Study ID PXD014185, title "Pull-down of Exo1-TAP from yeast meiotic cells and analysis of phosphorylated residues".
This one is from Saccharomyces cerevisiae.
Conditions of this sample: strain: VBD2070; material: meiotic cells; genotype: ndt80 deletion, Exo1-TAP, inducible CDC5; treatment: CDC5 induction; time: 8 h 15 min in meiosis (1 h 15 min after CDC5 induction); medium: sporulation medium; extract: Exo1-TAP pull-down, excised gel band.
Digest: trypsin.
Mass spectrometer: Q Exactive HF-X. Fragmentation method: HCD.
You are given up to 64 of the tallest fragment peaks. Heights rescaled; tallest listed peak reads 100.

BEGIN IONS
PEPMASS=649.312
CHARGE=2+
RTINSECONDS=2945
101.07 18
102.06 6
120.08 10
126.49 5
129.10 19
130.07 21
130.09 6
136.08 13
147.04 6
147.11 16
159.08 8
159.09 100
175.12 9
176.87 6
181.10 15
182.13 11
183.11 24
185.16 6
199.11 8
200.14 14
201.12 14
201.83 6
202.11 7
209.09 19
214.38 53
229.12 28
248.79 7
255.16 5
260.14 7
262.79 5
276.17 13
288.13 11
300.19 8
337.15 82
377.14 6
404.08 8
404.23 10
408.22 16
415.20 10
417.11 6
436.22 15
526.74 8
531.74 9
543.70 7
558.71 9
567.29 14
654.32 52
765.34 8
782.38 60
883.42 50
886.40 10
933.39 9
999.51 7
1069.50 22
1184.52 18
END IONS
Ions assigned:
y1: 175.12
y2: 276.17
y3: 404.23
y4: 567.29
y5: 654.32
y6: 782.38
y7: 883.42
y8: 1069.50
y9: 1184.52
b2: 229.12
b3: 415.20
y6-NH3: 765.34
y8-NH3(2+): 526.74
a2: 201.12
internal WT: 288.13
Q immonium: 101.07
Y immonium: 136.08
W immonium: 159.09
Putative peptide: IDWTQSYQTR - near certain, 99%
Modifications: none
Share of listed intensity explained: 49%
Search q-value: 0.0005
Source protein: Protein virilizer (VIR1, P53185)
Residues: 423-432
Taxon: Saccharomyces cerevisiae
Residues the ladder does not order: none